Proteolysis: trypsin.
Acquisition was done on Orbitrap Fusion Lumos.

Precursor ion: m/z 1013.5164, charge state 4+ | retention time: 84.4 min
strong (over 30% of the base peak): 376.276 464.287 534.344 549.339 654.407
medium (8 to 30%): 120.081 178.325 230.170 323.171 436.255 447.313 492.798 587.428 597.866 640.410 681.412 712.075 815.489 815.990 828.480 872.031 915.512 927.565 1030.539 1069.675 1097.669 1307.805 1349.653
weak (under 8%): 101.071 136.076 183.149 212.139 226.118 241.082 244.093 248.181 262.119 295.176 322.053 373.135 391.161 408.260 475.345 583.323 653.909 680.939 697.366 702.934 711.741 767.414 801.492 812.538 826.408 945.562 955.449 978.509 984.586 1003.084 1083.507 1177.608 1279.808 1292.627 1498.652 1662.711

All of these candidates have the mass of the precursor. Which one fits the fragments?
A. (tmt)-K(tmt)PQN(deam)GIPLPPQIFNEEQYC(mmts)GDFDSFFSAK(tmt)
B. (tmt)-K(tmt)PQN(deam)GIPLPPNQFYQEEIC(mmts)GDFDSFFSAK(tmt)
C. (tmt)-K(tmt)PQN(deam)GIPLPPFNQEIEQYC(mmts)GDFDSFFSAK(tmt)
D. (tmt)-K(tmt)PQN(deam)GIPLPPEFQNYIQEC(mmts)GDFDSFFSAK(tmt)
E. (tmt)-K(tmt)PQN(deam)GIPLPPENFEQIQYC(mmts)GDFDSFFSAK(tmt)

Candidate A. Per candidate, the matched b and y ions number 26 for A, 23 for B, 23 for C, 24 for D and 24 for E.

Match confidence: secure, 98%
Matched peaks: 376.276: y1 | 447.313: y2 | 534.344: y3 | 681.412: y4 | 828.480: y5 | 915.512: y6 | 1030.539: y7 | 1177.608: y8 | 1292.627: y9 | 1349.653: y10 | 1498.652: y11 | 587.428: b1 | 812.538: b3 | 927.565: b4 | 464.287: b4++ | 984.586: b5 | 492.798: b5++ | 1097.669: b6 | 549.339: b6++ | 597.866: b7++ | 1307.805: b8 | 654.407: b8++ | 702.934: b9++ | 815.489: b11++ | 872.031: b12++ | 945.562: b13++ | 1069.675: a6 | 1279.808: a8 | 226.118: int(PQ) | 244.093: int(QN(deam)) | 262.119: int(FN) | 322.053: int(C(mmts)GD) | 323.171: int(PPQ) | 373.135: int(NEE) | 391.161: int(FNE) | 436.255: int(LPPQ) | 583.323: int(PPQIF) | 697.366: int(PPQIFN) | 101.071: imm(Q) | 120.081: imm(F) | 136.076: imm(Y) | 230.170: cleaved tag | 815.990: b11++ 13C